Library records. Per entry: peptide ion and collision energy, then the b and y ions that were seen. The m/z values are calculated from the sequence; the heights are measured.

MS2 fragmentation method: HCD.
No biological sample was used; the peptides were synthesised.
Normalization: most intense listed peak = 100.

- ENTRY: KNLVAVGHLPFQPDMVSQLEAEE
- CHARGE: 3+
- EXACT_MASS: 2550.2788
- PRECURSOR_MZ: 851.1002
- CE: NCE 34
#MZ	rel_int (%)	ion
148.060	71	y1
277.103	32	y2
348.140	22	y3
356.229	10	b3
410.245	17	b8^2+
455.298	14	b4
466.787	16	b9^2+
477.183	9	y4
526.335	16	b5
588.848	19	b11^2+
590.267	4	y5
625.403	19	b6
652.877	84	b12^2+
682.425	3	b7
758.917	99	b14^2+
819.484	17	b8
824.437	100	b15^2+
873.972	48	b16^2+
917.488	22	b17^2+
932.568	55	b9
981.517	33	b18^2+
1038.059	10	b19^2+
1176.689	7	b11
1304.747	20	b12

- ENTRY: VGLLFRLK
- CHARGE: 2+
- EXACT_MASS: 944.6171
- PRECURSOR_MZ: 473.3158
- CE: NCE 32
#MZ	rel_int (%)	ion
147.113	6	y1
157.097	18	b2
260.197	3	y2
270.181	31	b3
338.729	14	y5^2+
383.265	2	b4
395.271	25	y6^2+
416.298	12	y3
423.782	44	y7^2+
530.334	3	b5
563.366	93	y4
676.450	100	y5
686.435	8	b6
789.535	25	y6
799.519	3	b7
846.556	87	y7

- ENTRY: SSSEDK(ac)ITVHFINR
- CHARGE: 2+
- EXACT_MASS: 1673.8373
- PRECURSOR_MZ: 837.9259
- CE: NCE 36
#MZ	rel_int (%)	ion
175.071	8	b2
175.119	17	y1
262.103	2	b3
289.162	14	y2
391.146	2	b4
402.246	13	y3
443.748	2	y7^2+
500.290	2	y8^2+
506.173	5	b5
549.314	33	y4
585.343	2	y9^2+
642.857	1	y10^2+
676.278	5	b6
686.373	61	y5
785.442	26	y6
789.362	2	b7
886.489	100	y7
999.573	52	y8
1126.537	3	b10
1169.679	19	y9
1284.706	15	y10
1413.749	2	y11

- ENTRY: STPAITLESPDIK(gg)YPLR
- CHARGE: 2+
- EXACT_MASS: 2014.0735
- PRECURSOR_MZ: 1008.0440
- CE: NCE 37
#MZ	rel_int (%)	ion
175.119	16	y1
189.087	8	b2
286.140	7	b3
288.203	2	y2
357.177	30	b4
385.256	33	y3
470.261	5	b5
548.319	22	y4
558.314	4	y8^2+
571.309	3	b6
773.417	5	y12^2+
790.457	19	y5
903.541	100	y6
1018.568	11	y7
1115.621	89	y8
1202.653	97	y9
1331.695	77	y10
1444.779	48	y11
1545.827	79	y12
1658.911	12	y13
1729.948	6	y14
1827.001	3	y15